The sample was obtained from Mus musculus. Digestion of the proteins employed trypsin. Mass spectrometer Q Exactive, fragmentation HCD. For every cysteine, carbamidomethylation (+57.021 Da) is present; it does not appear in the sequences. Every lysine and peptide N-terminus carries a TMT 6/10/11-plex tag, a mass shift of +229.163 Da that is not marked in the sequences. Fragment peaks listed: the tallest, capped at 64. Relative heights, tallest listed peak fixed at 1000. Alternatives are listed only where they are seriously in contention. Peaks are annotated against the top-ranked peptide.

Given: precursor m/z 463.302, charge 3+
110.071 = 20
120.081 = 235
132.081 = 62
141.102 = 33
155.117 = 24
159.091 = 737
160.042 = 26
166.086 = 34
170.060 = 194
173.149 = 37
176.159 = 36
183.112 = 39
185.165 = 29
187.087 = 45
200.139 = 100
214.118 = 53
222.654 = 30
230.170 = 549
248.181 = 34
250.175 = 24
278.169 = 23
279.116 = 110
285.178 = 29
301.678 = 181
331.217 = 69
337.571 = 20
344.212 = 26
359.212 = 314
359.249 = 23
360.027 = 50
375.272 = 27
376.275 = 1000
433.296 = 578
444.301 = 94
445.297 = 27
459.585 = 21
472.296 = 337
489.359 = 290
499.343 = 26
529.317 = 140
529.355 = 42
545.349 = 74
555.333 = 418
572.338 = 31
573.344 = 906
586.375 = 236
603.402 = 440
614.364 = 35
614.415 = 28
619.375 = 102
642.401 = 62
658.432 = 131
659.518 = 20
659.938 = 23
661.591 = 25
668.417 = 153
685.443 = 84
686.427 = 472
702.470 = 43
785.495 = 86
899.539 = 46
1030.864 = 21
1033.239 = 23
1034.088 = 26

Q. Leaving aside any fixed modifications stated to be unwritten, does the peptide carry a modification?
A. None to report.

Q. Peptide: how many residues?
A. It contains 8 residues.

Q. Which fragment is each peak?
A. 214.12: internal-VN, 230.17: intact tag, 331.22: a1, 359.21: b1, 359.25: y1-NH3, 376.28: y1, 444.30: a2, 472.30: b2, 489.36: y2, 545.35: a3, 555.33: b3-H2O, 573.34: b3, 586.38: y3-NH3, 603.40: y3, 658.43: a4, 668.42: b4-H2O, 685.44: y4-NH3, 686.43: b4, 702.47: y4, 785.50: b5, 899.54: b6

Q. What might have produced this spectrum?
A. EITLVNLK [very high, 99%]

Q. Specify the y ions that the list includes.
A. y1, y2, y3 and y4.

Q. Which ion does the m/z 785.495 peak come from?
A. The ion b5 gives the peak at m/z 785.495; it corresponds to the first 5 residues (EITLV), charge 1+.

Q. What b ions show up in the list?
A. b1, b2, b3, b4, b5 and b6.